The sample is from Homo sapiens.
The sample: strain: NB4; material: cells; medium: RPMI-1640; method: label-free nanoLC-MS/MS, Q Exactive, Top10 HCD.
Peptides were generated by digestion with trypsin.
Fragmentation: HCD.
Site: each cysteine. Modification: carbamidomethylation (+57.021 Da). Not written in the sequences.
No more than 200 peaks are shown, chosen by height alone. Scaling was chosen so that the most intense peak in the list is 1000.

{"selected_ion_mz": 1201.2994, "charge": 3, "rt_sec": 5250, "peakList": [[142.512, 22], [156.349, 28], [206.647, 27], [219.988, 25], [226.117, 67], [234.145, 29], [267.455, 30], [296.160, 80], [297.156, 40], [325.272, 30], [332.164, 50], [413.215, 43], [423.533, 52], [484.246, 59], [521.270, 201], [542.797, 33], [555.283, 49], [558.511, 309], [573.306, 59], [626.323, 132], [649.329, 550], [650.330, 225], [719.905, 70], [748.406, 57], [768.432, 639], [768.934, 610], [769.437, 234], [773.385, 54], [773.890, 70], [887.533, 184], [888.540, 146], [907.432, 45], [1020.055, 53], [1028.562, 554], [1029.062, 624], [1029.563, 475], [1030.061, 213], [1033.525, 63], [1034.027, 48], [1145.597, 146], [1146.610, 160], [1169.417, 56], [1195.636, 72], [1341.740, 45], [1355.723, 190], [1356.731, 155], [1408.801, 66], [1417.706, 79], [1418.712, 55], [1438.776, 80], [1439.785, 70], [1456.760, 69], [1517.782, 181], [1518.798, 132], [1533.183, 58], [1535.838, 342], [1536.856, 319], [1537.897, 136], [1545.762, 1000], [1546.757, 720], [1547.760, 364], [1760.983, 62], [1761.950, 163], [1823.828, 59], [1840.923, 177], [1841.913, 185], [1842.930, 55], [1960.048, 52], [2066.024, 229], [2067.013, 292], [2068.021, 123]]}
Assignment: LGSDFGSSRPAASLAQPPTPQPPPVNGILVPNGFSK isolated at M+1 90%
Mods: none; Calculated mass: 3599.8736 Da; Intensity explained: 72%; Backbone bonds with an ion: 10 of 35; Observed mass: 3600.876 Da (M+1 peak); Residues the ladder does not order: L1-R9, P10-A15, P17-T19, P20-Q21, P24-L29, P31-F34, S35-K36
What each peak is: {"1545.762": "b16", "1546.757": "b16 13C", "768.432": "y15++", "1029.062": "y20++ 13C", "768.934": "y15++ 13C", "1028.562": "y20++", "649.329": "y6", "1029.563": "y20++ 13C2", "1547.760": "b16 13C2", "1535.838": "y15", "2067.013": "b21 13C", "769.437": "y15++ 13C2", "2066.024": "b21", "650.330": "y6 13C", "1030.061": "y20++ 13C3", "521.270": "int PPTPQ", "1841.913": "b19 13C", "1840.923": "b19", "2068.021": "b21 13C2", "296.160": "int PPT", "1417.706": "b15", "773.890": "b16++ 13C", "719.905": "y14++", "226.117": "int QP", "1033.525": "b21++", "1760.983": "y17", "748.406": "y7", "1418.712": "b15 13C", "1842.930": "b19 13C2", "773.385": "b16++", "1020.055": "y20-NH3++", "1034.027": "b21++ 13C", "1341.740": "y13", "907.432": "b9", "297.156": "int AQP", "234.145": "y2"}